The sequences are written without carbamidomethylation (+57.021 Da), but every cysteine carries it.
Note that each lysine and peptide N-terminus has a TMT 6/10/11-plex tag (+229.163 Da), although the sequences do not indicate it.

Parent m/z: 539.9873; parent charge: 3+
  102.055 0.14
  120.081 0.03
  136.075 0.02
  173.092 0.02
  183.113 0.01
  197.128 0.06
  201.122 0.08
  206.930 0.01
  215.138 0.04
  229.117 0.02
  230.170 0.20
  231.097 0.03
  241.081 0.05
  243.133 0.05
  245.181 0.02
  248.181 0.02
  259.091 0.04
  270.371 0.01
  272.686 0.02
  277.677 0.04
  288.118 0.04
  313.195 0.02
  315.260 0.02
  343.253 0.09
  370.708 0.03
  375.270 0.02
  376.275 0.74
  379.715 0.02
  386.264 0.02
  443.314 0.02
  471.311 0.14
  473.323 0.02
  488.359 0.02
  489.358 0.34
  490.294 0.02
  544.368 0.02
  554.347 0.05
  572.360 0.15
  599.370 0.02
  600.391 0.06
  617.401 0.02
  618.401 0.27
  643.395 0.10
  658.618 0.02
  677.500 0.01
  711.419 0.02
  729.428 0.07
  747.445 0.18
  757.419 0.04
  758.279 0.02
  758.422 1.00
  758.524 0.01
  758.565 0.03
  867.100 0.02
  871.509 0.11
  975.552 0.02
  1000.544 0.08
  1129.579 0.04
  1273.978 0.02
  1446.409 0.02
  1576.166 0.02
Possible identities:
1. LQTADIEEIK: 0.99
Monoisotopic mass: 1616.9391 Da; Error: +0.6 ppm; Explained intensity: 86%; Stretches of unproven order: none
Fragment ions: y1 (376.275); y2 (489.358); y2^2 (245.181); y3 (618.401); y4 (747.445); y6 (975.552); b1 (343.253); b2 (471.311); b3 (572.360); b4 (643.395); b5 (758.422); b6 (871.509); b7 (1000.544); y3-18 (600.391); y4-18 (729.428); b3-18 (554.347); a1 (315.260); a2 (443.314); a3 (544.368); int. TA (173.092); int. DI-28 (201.122); int. IE-28 (215.138); int. DI (229.117); int. EE-28 (231.097); int. EE-18 (241.081); int. IE (243.133); int. EE (259.091); int. TAD (288.118); immonium E (102.055); intact tag (230.170)

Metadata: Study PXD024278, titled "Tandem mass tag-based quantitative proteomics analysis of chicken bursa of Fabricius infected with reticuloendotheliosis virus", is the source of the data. The biological material was derived from Gallus gallus. Bursa ground in liquid nitrogen, TCA/acetone precipitation, SDS lysis, trypsin digestion, TMT labelling and pooling, high-pH reversed-phase fractionation into 6 fractions; nanoLC (EASY-nLC 1000) Q Exactive Plus DDA. The sample: strain: specific-pathogen-free chicken; material: bursa of Fabricius; fraction: 5. Proteolysis was carried out with trypsin. Measured on Q Exactive Plus (HCD).